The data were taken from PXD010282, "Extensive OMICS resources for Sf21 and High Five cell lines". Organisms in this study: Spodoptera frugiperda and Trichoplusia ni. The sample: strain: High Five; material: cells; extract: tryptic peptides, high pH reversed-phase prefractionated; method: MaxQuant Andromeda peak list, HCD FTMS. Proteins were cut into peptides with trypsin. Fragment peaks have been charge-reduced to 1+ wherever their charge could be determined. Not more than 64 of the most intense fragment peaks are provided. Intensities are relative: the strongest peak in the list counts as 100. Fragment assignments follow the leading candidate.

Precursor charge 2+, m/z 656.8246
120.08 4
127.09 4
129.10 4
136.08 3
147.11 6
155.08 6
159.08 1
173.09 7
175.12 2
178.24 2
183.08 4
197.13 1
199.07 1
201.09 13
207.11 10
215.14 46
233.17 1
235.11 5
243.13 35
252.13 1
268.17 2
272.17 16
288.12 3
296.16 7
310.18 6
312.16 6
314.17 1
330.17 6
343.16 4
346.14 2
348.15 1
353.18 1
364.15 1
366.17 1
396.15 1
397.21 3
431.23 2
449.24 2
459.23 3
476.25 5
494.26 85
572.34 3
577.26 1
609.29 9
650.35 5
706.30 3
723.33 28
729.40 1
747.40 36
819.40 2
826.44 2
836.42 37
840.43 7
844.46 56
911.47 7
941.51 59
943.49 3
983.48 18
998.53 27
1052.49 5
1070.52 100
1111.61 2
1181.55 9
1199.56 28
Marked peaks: y1 +K 147.11, y2 +Y 310.18, y3 +S 397.21, y4 +P 494.26, y5 +D 609.29, y6 +N 723.33, y7 +L 836.42, y8 +F 983.48, y9 +S 1070.52, y10 +E 1199.56, b2 +IE 243.13, b3 +S 330.17, b7 819.40, y1-H2O 129.10, y4-H2O 476.25, y6-NH3 706.30, y9-H2O 1052.49, y10-H2O 1181.55, b3-H2O 312.16, b4-H2O 459.23, a2 215.14, int. SF-CO 207.11, int. SF 235.11, int. LND 343.16, int. ESF-H2O 346.14, int. PSY 348.15, int. ESF 364.15, imm. F 120.08, imm. Y 136.08
Ranking:
1. IESFLNDPSYK (confidence 99%)
Modified residues: none
Calculated monoisotopic mass: 1311.6347 Da
Cleavages seen: 10 of 10
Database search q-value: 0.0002